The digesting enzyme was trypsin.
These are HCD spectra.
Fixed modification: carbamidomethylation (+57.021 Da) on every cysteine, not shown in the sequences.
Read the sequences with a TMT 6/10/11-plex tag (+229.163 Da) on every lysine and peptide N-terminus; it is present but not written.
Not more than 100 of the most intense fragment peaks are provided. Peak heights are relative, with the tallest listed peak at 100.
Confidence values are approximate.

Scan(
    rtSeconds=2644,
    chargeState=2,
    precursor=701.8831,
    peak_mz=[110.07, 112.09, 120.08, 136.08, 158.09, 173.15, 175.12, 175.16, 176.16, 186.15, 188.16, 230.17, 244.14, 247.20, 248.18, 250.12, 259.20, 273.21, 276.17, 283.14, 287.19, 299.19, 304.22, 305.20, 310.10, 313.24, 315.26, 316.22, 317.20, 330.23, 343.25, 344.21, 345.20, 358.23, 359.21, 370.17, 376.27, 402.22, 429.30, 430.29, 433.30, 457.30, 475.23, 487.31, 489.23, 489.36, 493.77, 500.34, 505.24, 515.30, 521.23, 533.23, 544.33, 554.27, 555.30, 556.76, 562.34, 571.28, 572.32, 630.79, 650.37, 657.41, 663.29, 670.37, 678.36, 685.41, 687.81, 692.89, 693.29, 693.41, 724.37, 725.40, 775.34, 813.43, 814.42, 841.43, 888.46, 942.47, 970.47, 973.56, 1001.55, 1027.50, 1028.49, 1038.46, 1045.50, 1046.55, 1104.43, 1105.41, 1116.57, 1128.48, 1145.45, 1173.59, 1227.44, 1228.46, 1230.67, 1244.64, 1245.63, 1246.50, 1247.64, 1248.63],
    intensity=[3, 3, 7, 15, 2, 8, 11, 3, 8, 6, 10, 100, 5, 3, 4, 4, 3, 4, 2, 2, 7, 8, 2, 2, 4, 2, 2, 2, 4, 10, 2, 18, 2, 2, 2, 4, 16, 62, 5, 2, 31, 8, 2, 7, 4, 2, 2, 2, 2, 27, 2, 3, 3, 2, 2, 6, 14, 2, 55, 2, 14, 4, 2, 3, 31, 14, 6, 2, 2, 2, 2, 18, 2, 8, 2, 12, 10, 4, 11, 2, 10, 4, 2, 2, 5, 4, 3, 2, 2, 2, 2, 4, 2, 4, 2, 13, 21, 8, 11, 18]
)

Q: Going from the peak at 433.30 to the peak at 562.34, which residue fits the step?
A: They sit 129.04 apart, and that matches glutamate (E) (residue mass 129.04).

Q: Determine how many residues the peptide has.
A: 8 amino acid residues.

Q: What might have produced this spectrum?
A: {"GDLYYEGK": "99%"}

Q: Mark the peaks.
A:
376.27	y1
433.30	y2
562.34	y3
725.40	y4
888.46	y5
1001.55	y6
1116.57	y7
287.19	b1
402.22	b2
515.30	b3
678.36	b4
841.43	b5
970.47	b6
1027.50	b7
544.33	y3-H2O
259.20	a1
487.31	a3
650.37	a4
813.43	a5
136.08	Imm-Y
230.17	intact tag

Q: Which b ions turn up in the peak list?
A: b1, b2, b3, b4, b5, b6 and b7.

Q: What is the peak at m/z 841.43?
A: The ion at m/z 841.43 is b5, corresponding to the first 5 residues (GDLYY), charge 1+.

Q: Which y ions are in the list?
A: y1, y2, y3, y4, y5, y6 and y7.

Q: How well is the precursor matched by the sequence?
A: Since the calculated m/z is 701.8846, the error works out to -2.1 ppm.